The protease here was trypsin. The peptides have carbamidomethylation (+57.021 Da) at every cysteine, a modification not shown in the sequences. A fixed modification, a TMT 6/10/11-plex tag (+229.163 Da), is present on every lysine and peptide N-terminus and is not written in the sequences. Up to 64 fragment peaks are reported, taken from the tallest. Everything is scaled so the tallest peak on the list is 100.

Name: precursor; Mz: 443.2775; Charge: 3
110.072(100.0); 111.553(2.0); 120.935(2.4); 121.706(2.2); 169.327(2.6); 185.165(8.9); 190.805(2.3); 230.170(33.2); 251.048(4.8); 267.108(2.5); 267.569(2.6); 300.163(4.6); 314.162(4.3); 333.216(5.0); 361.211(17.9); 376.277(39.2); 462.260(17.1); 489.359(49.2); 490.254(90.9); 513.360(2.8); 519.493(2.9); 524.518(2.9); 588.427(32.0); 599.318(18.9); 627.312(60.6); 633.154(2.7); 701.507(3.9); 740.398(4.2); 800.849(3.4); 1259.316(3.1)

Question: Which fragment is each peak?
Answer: 376.277 y1; 489.359 y2; 588.427 y3; 701.507 y4; 361.211 b1; 490.254 b2; 627.312 b3; 314.162 b3(2+); 740.398 b4; 333.216 a1; 462.260 a2; 599.318 a3; 267.108 int. EH; 110.072 imm H; 230.170 cleaved tag

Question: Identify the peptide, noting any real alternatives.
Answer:
#1 MEHLVLK [almost certain]

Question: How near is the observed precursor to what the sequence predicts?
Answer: The deviation from the calculated m/z of 443.2773 is +0.6 ppm.

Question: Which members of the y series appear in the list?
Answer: y1, y2, y3 and y4.

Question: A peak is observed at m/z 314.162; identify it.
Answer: Identity of m/z 314.162: b3(2+) - the first 3 residues (MEH), charge 2+.